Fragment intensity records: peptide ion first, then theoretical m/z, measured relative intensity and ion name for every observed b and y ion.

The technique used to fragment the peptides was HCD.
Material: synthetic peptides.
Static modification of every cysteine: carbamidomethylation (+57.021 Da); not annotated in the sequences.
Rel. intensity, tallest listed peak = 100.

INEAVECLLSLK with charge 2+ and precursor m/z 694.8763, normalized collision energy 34
147.113	35	y1
228.134	84	b2
260.197	12	y2
347.229	44	y3
357.177	37	b3
428.214	12	b4
460.313	22	y4
573.397	14	y5
733.428	34	y6
862.470	100	y7
961.539	75	y8
1032.576	69	y9
1161.618	59	y10
1275.661	30	y11

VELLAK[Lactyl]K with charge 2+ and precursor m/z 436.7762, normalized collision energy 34
147.113	50	y1
229.118	100	b2
342.202	5	b3
347.229	83	y2
418.266	91	y3
531.350	60	y4
644.434	82	y5
773.477	32	y6

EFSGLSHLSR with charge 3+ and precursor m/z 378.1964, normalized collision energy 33
175.119	26	y1
256.651	49	y4²⁺
262.151	31	y2
277.118	1	b2
300.167	50	y5²⁺
356.709	10	y6²⁺
375.235	70	y3
385.219	24	y7²⁺
428.735	15	y8²⁺
512.294	49	y4
599.326	100	y5
712.410	9	y6
769.432	9	y7
856.464	4	y8

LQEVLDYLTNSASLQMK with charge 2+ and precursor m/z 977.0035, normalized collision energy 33
147.113	23	y1
242.150	100	b2
278.153	16	y2
371.193	86	b3
406.212	13	y3
470.261	27	b4
519.296	14	y4
606.328	28	y5
677.365	16	y6
764.397	22	y7
878.440	20	y8
979.488	47	y9
1092.572	36	y10
1255.635	32	y11
1370.662	36	y12
1483.746	31	y13
1582.815	11	y14
1711.857	13	y15

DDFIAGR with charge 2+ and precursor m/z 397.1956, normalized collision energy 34
175.119	39	y1
231.061	27	b2
232.140	4	y2
303.178	100	y3
378.130	4	b3
416.262	78	y4
563.330	26	y5
678.357	2	y6

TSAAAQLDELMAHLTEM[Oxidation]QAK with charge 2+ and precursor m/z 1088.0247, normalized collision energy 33
147.113	100	y1
189.087	58	b2
260.124	60	b3
331.161	38	b4
402.198	35	b5
723.334	59	y6
836.418	25	y7
973.477	99	y8

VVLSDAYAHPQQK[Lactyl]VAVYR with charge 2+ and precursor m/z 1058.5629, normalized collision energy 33
175.119	11	y1
199.144	11	b2
312.228	2	b3
338.182	5	y2
399.260	1	b4
437.251	3	y3
508.288	6	y4
514.287	3	b5
580.825	4	y9²⁺
585.324	6	b6
607.356	5	y5
649.354	3	y10²⁺
684.873	3	y11²⁺
748.388	5	b7
766.404	2	y12²⁺
801.923	6	y13²⁺
807.472	3	y6
819.425	3	b8
859.436	2	y14²⁺
902.952	3	y15²⁺
935.531	4	y7
956.484	10	b9
959.495	6	y16²⁺
1063.589	4	y8
1160.642	100	y9
1181.595	1	b11
1297.701	23	y10
1368.738	15	y11
1531.802	8	y12
1602.839	4	y13
1608.838	2	b14
1679.875	2	b15
1717.866	3	y14
1804.898	5	y15
1917.982	2	y16

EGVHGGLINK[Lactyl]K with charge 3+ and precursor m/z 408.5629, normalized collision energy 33
147.113	20	y1
187.071	1	b2
287.682	3	y4²⁺
347.229	74	y2
401.245	1	y7²⁺
423.199	3	b4
461.272	100	y3
469.775	7	y8²⁺
480.220	1	b5
537.242	10	b6
547.819	1	y10²⁺
574.356	22	y4
650.326	8	b7
687.440	2	y5
744.461	1	y6
801.483	5	y7

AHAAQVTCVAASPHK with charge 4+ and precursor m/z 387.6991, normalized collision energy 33
147.113	13	y1
209.103	100	b2
280.140	74	b3
284.172	35	y2
351.178	35	b4
381.224	64	y3
468.257	17	y4
479.236	43	b5
539.294	29	y5
578.305	12	b6
610.331	85	y6
709.399	25	y7

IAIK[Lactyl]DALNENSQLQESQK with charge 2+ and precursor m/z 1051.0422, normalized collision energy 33
147.113	30	y1
185.128	90	b2
275.171	13	y2
298.213	24	b3
362.203	74	y3
491.246	76	y4
498.329	19	b4
613.356	25	b5
619.305	77	y5
684.393	40	b6
732.389	60	y6
860.447	15	y7
947.479	37	y8
1061.522	50	y9
1190.565	60	y10
1304.608	100	y11
1417.692	48	y12
1488.729	46	y13
1603.756	56	y14

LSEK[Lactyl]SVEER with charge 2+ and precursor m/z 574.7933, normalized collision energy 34
175.119	21	y1
201.123	15	b2
304.162	22	y2
330.166	8	b3
410.214	10	y6²⁺
433.204	22	y3
474.735	3	y7²⁺
518.251	4	y8²⁺
530.282	2	b4
532.273	20	y4
619.305	100	y5
819.421	53	y6
948.463	46	y7
1035.495	64	y8

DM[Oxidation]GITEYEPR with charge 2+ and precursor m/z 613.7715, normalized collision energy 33
175.119	15	y1
263.070	45	b2
272.172	46	y2
320.091	39	b3
401.214	3	y3
433.175	3	b4
564.278	27	y4
693.320	18	y5
794.368	100	y6
907.452	11	y7
964.473	79	y8